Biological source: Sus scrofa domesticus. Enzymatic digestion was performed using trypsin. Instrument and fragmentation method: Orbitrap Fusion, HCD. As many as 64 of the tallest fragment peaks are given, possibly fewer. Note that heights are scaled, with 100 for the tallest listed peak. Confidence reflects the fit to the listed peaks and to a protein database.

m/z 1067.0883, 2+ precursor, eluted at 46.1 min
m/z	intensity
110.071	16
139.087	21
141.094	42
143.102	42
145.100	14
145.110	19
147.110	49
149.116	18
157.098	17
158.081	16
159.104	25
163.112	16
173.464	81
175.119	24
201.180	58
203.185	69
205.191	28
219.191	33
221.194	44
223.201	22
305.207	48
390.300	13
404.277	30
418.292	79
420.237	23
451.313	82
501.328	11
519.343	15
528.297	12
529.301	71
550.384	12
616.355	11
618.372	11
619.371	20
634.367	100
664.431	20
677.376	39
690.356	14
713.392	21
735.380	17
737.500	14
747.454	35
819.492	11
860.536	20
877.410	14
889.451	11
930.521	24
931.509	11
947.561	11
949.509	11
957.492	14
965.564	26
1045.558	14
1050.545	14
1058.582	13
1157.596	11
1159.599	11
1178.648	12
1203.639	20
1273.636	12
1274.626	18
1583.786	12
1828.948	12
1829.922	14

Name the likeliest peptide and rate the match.
(itraq8)-LTDIINNDHENVK(itraq8) (confidence 99%)

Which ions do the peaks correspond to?
m/z 110.071: Imm-H
m/z 390.300: a1
m/z 418.292: b1
m/z 451.313: y1
m/z 501.328: b2-H2O
m/z 519.343: b2
m/z 550.384: y2
m/z 616.355: b3-H2O
m/z 634.367: b3
m/z 664.431: y3
m/z 735.380: b10++
m/z 747.454: b4
m/z 860.536: b5
m/z 930.521: y5
m/z 1045.558: y6
m/z 1058.582: precursor-NH3++
m/z 1159.599: y7
m/z 1203.639: b8
m/z 1273.636: y8
m/z 1583.786: b11

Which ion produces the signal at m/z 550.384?
The peak at m/z 550.384 comes from y2, that is, the last 2 residues (VK), charge 1+.

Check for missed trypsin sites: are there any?
The peptide contains none.